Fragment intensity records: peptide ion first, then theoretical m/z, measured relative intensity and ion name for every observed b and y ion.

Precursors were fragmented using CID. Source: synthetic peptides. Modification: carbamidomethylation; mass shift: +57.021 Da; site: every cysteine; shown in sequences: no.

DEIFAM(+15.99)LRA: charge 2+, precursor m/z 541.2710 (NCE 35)
245.077 360 b2
246.156 90 y2
358.161 340 b3
359.240 150 y3
362.694 20 y6^2
419.236 270 y7^2
483.758 30 y8^2
496.747 849 b8^2
505.229 170 b4
506.276 170 y4
576.266 70 b5
577.313 400 y5
723.302 90 b6
724.381 999 y6
836.386 80 b7
837.465 290 y7

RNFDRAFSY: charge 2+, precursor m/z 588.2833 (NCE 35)
182.081 50 y1
269.113 130 y2
271.151 20 b2
345.178 210 b5^2
380.696 60 b6^2
416.182 30 y3
418.220 50 b3
453.211 20 y7^2
454.230 190 b7^2
487.219 10 y4
497.746 380 b8^2
510.233 10 y8^2
533.247 969 b4
643.320 999 y5
689.348 20 b5
758.347 60 y6
905.415 100 y7
907.453 10 b7
1019.458 210 y8

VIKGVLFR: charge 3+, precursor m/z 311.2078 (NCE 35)
161.597 30 y2^2
175.119 40 y1
213.160 120 b2
218.139 370 y3^2
249.176 50 b5^2
296.184 40 y5^2
305.718 50 b6^2
322.187 689 y2
360.232 599 y6^2
398.276 30 b4
416.774 999 y7^2
435.271 240 y3
497.345 220 b5
591.361 50 y5

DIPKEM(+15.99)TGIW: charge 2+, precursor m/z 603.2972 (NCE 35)
205.097 50 y1
229.118 40 b2
489.242 999 y8^2
501.252 20 b9^2
583.309 10 b5
730.344 10 b6
752.328 10 y6
977.476 170 y8
1001.497 130 b9

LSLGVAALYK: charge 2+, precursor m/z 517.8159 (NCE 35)
147.113 10 y1
201.123 270 b2
310.176 110 y2
314.207 40 b3
371.229 100 b4
417.758 679 y8^2
423.260 80 y3
461.274 100 y9^2
470.297 250 b5
494.297 220 y4
541.334 80 b6
565.334 669 y5
612.372 40 b7
664.403 240 y6
721.424 919 y7
725.456 60 b8
834.508 999 y8
888.519 60 b9
921.540 190 y9

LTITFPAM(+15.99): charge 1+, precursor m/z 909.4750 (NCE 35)
334.143 999 y3
481.212 200 y4
576.339 80 b5
582.259 140 y5
673.392 10 b6
695.343 60 y6
744.429 70 b7

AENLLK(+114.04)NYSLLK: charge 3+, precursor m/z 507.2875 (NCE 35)
201.087 20 b2
373.281 30 y3
449.243 10 b7^2
460.313 260 y4
541.298 130 b5
546.824 360 y8^2
603.366 190 y9^2
623.376 160 y5
660.388 999 y10^2
724.909 50 y11^2
737.419 270 y6
783.436 20 b6
979.557 30 y7
1092.641 10 y8

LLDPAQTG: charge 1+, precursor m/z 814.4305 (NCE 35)
305.146 30 y3
342.202 10 b3
439.255 10 b4
473.235 929 y5
510.292 110 b5
588.262 340 y6
638.351 999 b6
739.398 939 b7

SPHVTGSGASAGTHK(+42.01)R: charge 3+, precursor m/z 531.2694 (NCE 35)
463.744 999 y9^2
586.294 818 y12^2
635.829 454 y13^2
640.353 182 y5
704.358 272 y14^2

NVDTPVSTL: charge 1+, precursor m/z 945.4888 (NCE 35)
320.182 20 y3
430.193 100 b4
516.303 999 y5
527.246 20 b5
617.350 150 y6
626.314 300 b6
713.346 190 b7
732.377 80 y7
814.394 519 b8
831.446 20 y8

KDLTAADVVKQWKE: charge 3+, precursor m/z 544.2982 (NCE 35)
244.129 30 b2
276.155 40 y2
300.671 10 b6^2
357.213 30 b3
358.185 20 b7^2
359.698 40 y5^2
407.719 20 b8^2
409.232 40 y6^2
457.253 50 b9^2
458.261 20 b4
458.766 220 y7^2
462.235 50 y3
516.280 80 y8^2
521.301 30 b10^2
529.298 70 b5
551.798 10 y9^2
585.330 40 b11^2
587.317 50 y10^2
590.293 50 y4
600.335 40 b6
637.841 100 y11^2
678.370 180 b12^2
694.383 160 y12^2
715.362 190 b7
718.388 130 y5
742.417 270 b13^2
751.896 999 y13^2
814.430 90 b8
817.457 70 y6
913.499 50 b9
916.525 20 y7
1031.552 20 y8
1041.594 20 b10

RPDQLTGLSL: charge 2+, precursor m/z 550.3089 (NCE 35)
219.134 330 y2
254.161 20 b2
305.669 20 b5^2
332.218 20 y3
369.188 10 b3
384.704 10 b7^2
389.239 30 y4
441.246 290 b8^2
484.762 999 b9^2
490.287 80 y5
497.247 30 b4
603.371 20 y6
610.331 100 b5
711.378 120 b6
768.400 70 b7
881.484 729 b8
968.516 110 b9

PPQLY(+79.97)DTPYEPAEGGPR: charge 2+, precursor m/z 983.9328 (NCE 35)
323.171 50 b3
329.193 20 y3
386.215 130 y4
436.255 60 b4
515.257 50 y5
536.757 20 y10^2
586.294 30 y6
587.280 10 y11^2
679.285 240 b5
683.347 999 y7
766.309 20 y13^2
794.312 689 b6
812.390 200 y8
822.851 20 y14^2
886.880 70 y15^2
895.360 190 b7
935.406 370 y16^2
975.453 110 y9
1072.506 949 y10
1155.476 160 b9
1173.553 839 y11
1284.518 400 b10
1288.580 160 y12
1452.608 40 b12
1531.610 80 y13
1581.651 80 b13
1644.694 90 y14
1695.694 20 b15
1792.747 40 b16